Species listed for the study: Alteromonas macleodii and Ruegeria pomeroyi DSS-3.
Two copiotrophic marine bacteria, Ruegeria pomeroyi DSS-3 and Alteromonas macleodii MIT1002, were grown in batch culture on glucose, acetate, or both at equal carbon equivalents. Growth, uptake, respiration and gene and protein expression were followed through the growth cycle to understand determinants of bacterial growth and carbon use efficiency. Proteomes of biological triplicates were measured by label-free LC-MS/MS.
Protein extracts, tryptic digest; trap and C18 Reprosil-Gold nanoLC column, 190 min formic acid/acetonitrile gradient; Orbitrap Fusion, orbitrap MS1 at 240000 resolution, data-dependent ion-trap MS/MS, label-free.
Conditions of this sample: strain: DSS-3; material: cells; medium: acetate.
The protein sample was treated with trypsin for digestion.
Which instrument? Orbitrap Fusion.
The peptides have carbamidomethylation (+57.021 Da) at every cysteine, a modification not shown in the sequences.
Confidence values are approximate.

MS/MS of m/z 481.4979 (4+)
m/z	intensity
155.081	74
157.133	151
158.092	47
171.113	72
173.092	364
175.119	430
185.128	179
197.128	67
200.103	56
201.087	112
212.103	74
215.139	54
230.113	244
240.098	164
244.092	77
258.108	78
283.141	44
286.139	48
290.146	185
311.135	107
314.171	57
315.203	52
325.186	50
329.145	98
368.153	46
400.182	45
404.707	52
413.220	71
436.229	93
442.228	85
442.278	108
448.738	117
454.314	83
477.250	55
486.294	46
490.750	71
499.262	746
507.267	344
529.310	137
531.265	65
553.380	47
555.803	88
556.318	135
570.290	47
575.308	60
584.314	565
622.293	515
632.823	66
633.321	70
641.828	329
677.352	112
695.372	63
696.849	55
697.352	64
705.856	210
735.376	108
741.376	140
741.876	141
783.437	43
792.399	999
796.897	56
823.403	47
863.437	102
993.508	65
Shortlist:
  IAEQAGADGITAHLREDR (65%)
  LAEQAGADGITAHLREDR (35%)
Leucine and isoleucine cannot be told apart here.
Annotated peaks, taking the likeliest candidate: 175.12 -> y1 +R; 290.15 -> y2 +D; 413.22 -> y6 2+; 448.74 -> y7 2+ +A; 499.26 -> y8 2+ +T; 555.80 -> y9 2+ +I; 584.31 -> y10 2+ +G; 641.83 -> y11 2+ +D; 677.35 -> y12 2+ +A; 705.86 -> y13 2+ +G; 741.38 -> y14 2+ +A; 185.13 -> b2 +IA; 314.17 -> b3 +E; 442.23 -> b4 +Q; 570.29 -> b6 +AG; 158.09 -> y1-NH3; 404.71 -> y6-NH3 2+; 490.75 -> y8-NH3 2+; 575.31 -> y10-H2O 2+; 632.82 -> y11-H2O 2+; 633.32 -> y11-NH3 2+; 696.85 -> y13-H2O 2+; 796.90 -> y15-NH3 2+; 157.13 -> a2; 155.08 -> int TA-H2O; 171.11 -> int GI; 173.09 -> int TA; 197.13 -> int IT-H2O; 200.10 -> int QA; 201.09 -> int AE; 215.14 -> int IT; 230.11 -> int EQ-CO; 240.10 -> int EQ-H2O; 244.09 -> int GAD; 258.11 -> int EQ; 286.14 -> int DGI; 311.14 -> int AEQ-H2O; 329.15 -> int AEQ; 400.18 -> int AEQA; 697.35 -> y13-H2O 2+ iso1; 741.88 -> y14 2+ iso1